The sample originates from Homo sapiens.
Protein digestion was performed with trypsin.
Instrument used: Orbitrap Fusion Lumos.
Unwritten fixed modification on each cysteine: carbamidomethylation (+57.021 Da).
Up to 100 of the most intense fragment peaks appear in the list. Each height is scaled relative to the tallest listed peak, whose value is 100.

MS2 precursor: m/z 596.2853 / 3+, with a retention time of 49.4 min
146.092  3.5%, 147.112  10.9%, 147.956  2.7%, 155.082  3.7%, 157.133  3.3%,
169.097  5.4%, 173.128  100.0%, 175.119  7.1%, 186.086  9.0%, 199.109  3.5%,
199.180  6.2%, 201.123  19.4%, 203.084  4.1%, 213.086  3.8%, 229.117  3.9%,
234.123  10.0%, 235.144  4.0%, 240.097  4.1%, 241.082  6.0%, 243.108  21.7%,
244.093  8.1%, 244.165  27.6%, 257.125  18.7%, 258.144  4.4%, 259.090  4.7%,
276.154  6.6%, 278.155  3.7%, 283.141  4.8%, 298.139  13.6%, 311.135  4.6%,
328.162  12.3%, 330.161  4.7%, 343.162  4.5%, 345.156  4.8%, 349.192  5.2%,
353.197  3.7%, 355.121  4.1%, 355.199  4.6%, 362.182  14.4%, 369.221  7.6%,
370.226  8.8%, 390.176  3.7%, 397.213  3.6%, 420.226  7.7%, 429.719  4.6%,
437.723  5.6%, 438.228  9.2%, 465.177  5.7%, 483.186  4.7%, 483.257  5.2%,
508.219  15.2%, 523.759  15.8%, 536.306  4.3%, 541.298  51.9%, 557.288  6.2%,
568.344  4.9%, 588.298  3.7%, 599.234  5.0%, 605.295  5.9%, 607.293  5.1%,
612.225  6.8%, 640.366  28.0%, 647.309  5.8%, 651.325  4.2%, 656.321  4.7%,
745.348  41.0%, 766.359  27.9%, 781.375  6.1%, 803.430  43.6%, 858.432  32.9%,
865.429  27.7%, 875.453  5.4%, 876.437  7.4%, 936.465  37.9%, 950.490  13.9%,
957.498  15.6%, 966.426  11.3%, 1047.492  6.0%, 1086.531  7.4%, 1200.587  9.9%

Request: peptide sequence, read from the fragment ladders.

The neutral mass is 1785.834 Da for the 3+ precursor at m/z 596.2853.

y ladder from the C-terminus, baseline water + proton = 19.018:
y1 147.112: +128.094 = K
y2 278.155: +131.043 = M
y3 349.192: +71.037 = A
y4 420.226: +71.034 = A
y5 557.288: +137.062 = H
y7 745.348: +188.060 = a gap that could be G + M, or S + T
y8 858.432: +113.084 = L/I
y9 957.498: +99.066 = V
y10 1086.531: +129.033 = E
y11 1200.587: +114.056 = N
Subtracting the last y ion from MH+: 586.25 = a stretch of undetermined residues

b ladder, starting at 1.007 for a proton, read from the N-terminus:
b2 201.123: +200.116 = a gap that could be L/I + S, or T + V
b3 330.161: +129.038 = E

From b 330.161, y 1200.587 and the neutral mass: 257.10 = a gap that could be A + W, or C(+57.02) + P, or E + Q

The steps fix <gap 200.116>E<gap 257.10>NEVL<gap 188.060>HAAMK, where a mass stands for residues that they leave open. Mass does not tell L from I, so L stands for either.

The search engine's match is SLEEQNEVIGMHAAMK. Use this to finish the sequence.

- SL: calculated 200.116, observed 200.116
- EQ: calculated 257.101, observed 257.10
- GM: calculated 188.062, observed 188.060
The whole peptide comes to 1785.839 Da, against 1785.834 measured.

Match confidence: near certain, 99%
Peak assignments:
147.112: y1
278.155: y2
349.192: y3
420.226: y4
557.288: y5
745.348: y7
858.432: y8
429.719: y8^2
957.498: y9
1086.531: y10
1200.587: y11
201.123: b2
330.161: b3
656.321: y12-17^2
173.128: a2
343.162: internal NEV